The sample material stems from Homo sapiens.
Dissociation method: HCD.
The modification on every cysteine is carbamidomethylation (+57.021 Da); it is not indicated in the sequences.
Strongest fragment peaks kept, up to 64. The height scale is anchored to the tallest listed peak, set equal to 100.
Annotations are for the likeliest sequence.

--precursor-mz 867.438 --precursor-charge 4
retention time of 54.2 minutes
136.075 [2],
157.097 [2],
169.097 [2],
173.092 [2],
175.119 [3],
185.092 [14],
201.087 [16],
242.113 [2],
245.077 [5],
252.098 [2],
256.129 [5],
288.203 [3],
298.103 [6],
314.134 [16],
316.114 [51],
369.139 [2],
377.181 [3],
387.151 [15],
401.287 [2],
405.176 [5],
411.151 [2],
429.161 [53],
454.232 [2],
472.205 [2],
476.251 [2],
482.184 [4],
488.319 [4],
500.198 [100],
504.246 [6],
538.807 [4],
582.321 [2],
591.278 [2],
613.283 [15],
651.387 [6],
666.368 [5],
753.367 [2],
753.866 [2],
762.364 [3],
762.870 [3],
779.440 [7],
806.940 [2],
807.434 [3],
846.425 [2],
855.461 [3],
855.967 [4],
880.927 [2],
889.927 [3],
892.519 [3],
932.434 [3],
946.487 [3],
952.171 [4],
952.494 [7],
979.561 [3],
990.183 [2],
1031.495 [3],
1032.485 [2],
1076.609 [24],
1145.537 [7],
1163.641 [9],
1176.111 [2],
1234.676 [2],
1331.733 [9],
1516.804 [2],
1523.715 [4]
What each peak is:
  175.119 y1 +R
  288.203 y2 +L
  401.287 y3 +I
  488.319 y4 +S
  651.387 y5 +Y
  779.440 y6 +Q
  892.519 y7 +I
  979.561 y8 +S
  1076.609 y9 +P
  538.807 y9++
  1163.641 y10 +S
  582.321 y10++
  1234.676 y11 +A
  1331.733 y12 +P
  666.368 y12++
  806.940 y15++ +PPS
  855.461 y16++ +P
  1176.111 y23++
  185.092 b2 +[Acetyl]-AA
  314.134 b3 +E
  429.161 b4 +D
  500.198 b5 +A
  613.283 b6 +L
  411.151 b4-H2O
  482.184 b5-H2O
  157.097 a2
  472.205 a5
  169.097 PA internal
  173.092 AE-CO internal
  201.087 AE internal
  242.113 PSG internal
  245.077 ED internal
  256.129 SPA internal
  298.103 AED-H2O internal
  316.114 AED internal
  387.151 AEDA internal
  405.176 PSGY internal
  476.251 PPPSP internal
  504.246 PSGYV internal
  591.278 PSGYVS internal
  136.075 Y immonium
  807.434 y15++ isotope
  855.967 y16++ isotope
Peptide matches:
* [Acetyl]-AAEDALPSGYVSFGHVGGPPPSPASPSIQYSILR (prob. 0.99)
Mods: acetylation on the N-terminus; Chemical formula: C157H236N40O49; Calculated mass: 3465.7205 Da; Explained intensity: 87%; Bonds covered: 20 of 33; Protein match: Reticulon-1 (RTN1, Q16799); Neutral mass: 3465.723 Da